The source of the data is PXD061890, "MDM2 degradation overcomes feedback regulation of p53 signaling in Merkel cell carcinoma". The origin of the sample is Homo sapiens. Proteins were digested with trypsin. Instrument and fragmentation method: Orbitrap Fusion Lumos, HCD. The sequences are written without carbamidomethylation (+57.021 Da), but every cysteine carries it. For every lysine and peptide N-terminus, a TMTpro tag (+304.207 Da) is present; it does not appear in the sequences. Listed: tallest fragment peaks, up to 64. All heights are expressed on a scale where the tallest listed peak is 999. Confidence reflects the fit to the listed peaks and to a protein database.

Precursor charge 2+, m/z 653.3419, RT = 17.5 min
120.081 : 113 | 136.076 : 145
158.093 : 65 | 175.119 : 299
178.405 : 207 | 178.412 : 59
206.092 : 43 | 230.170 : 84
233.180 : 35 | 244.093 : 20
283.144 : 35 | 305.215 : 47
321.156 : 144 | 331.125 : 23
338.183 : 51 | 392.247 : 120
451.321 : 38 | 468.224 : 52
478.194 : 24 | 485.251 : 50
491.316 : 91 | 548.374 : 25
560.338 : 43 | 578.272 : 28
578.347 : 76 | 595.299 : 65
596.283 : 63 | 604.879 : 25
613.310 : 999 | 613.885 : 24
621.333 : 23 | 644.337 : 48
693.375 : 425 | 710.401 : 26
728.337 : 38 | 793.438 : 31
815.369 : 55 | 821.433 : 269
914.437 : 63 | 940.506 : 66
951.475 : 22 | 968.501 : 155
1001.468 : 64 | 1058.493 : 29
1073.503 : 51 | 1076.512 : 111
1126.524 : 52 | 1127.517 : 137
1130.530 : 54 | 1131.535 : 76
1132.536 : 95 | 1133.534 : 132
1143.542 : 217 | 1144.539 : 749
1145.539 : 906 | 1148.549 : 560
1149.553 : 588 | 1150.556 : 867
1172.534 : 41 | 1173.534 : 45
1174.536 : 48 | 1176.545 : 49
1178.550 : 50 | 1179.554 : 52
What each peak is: 175.119 y1 +R | 338.183 y2 +Y | 485.251 y3 +F | 613.310 y4 +Q | 728.337 y5 +D | 815.369 y6 +S | 914.437 y7 +V | 392.247 b1 +S | 491.316 b2 +V | 578.347 b3 +S | 693.375 b4 +D | 821.433 b5 +Q | 968.501 b6 +F | 158.093 y1-17 | 321.156 y2-17 | 468.224 y3-17 | 595.299 y4-18 | 596.283 y4-17 | 560.338 b3-18 | 951.475 b6-17 | 793.438 a5 | 940.506 a6 | 644.337 p-18^2 | 331.125 int SDQ | 478.194 int SDQF | 120.081 imm. F | 136.076 imm. Y | 305.215 cleaved tag
Plausible peptides:
#1 SVSDQFYR - 99%
Intensity explained: 39% | Bonds covered: 7 of 7 | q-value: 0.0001 | Observed mass: 1304.669 Da | Order not fixed by the main ion series: none